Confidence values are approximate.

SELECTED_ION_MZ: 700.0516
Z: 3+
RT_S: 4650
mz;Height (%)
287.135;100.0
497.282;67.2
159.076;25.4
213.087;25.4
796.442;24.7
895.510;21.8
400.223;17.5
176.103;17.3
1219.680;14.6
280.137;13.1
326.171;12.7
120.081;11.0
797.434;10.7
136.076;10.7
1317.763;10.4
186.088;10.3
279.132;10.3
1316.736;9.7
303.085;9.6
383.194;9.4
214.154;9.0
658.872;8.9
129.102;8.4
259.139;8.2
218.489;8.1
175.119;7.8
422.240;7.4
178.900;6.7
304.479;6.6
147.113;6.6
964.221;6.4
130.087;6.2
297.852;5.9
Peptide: TGQLPDLGPPQVVGNKPPQR 90%
Mods: none
Monoisotopic mass: 2097.1331 Da
Error: -0.1 ppm
Intensity explained: 70%
From protein: Acetyl-CoA carboxylase (CUT6, A0A9P8NP38)
Protein positions: 775-794
Species: Aspergillus fumigatus
Measured neutral mass: 2097.133 Da
Specificity: one end was not made by the enzyme
Peaks accounted for: 159.08: b2, 175.12: y1, 186.09: int GQ, 213.09: int PD, 259.14: a3, 287.14: b3, 326.17: int LPD, 383.19: b4-NH3, 400.22: b4, 422.24: int PPQV, 497.28: y4, 658.87: y12^2+, 796.44: y7, 895.51: y8, 1219.68: y11, 1316.74: y12

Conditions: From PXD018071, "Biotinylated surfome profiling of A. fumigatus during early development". Organism: Aspergillus fumigatus CEA10. The sample: strain: CEA10; extract: SDS buffer extract. Digestion: trypsin. For these measurements the instrument was Q Exactive HF.